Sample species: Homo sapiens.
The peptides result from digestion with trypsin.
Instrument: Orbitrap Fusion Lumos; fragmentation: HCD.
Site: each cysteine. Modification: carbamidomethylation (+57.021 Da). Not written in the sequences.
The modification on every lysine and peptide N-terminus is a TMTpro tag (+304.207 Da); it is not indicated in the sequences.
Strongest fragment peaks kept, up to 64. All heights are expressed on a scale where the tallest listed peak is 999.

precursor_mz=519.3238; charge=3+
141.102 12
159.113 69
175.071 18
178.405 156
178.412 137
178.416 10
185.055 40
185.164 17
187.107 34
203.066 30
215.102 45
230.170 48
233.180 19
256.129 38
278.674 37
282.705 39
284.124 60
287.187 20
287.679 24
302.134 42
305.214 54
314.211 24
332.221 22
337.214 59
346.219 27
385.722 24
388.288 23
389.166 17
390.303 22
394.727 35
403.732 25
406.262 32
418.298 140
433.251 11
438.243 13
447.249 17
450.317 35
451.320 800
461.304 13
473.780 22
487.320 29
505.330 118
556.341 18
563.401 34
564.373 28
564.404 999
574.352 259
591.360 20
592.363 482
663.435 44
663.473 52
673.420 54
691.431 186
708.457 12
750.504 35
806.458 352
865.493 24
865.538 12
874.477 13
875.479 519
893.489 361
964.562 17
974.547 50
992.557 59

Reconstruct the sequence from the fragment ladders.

A precursor at m/z 519.3238 with charge 3+ means a neutral mass of 1554.950 Da.

Reading the y ions from the C-terminus, with water plus a proton (19.018) as the start:
y1 451.320: +432.302 = K(+304.21)
y2 564.404: +113.084 = L/I
y3 663.473: +99.069 = V
y4 750.504: +87.031 = S
y5 865.538: +115.034 = D
The whole peptide (MH+) lies 690.42 above the last y ion, matching an unassigned stretch

b series | from N-terminus | start H+ (1.007):
b1 418.298: +417.291 = L/I with the terminal +304.21
b2 505.330: +87.032 = S
b3 592.363: +87.033 = S
b4 691.431: +99.068 = V
b5 806.458: +115.027 = D
b6 893.489: +87.031 = S
b7 992.557: +99.068 = V
What is left from the last b ion to MH+ less water: 545.39 = a gap that may be K(+304.21) + L/I (this step gives no order)

Answer: the peptide is LSSVDSVLK, with calculated mass 1554.948 Da. These steps cannot tell L from I.

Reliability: almost certain, 99%
Annotated peaks: y1 (451.32); y2 (564.40); y2++ (282.71); y3 (663.47); y4 (750.50); y5 (865.54); b1 (418.30); b2 (505.33); b3 (592.36); b4 (691.43); b5 (806.46); b6 (893.49); b7 (992.56); b2-H2O (487.32); b3-H2O (574.35); b4-H2O (673.42); b6-H2O (875.48); b7-H2O (974.55); a1 (390.30); a3 (564.37); a4 (663.44); a6 (865.49); a7 (964.56); internal SV-CO (159.11); internal SS (175.07); internal DS-H2O (185.06); internal SV (187.11); internal DS (203.07); internal VD (215.10); internal SVD-H2O (284.12); internal SVD (302.13); internal SSVD (389.17); cleaved tag (305.21)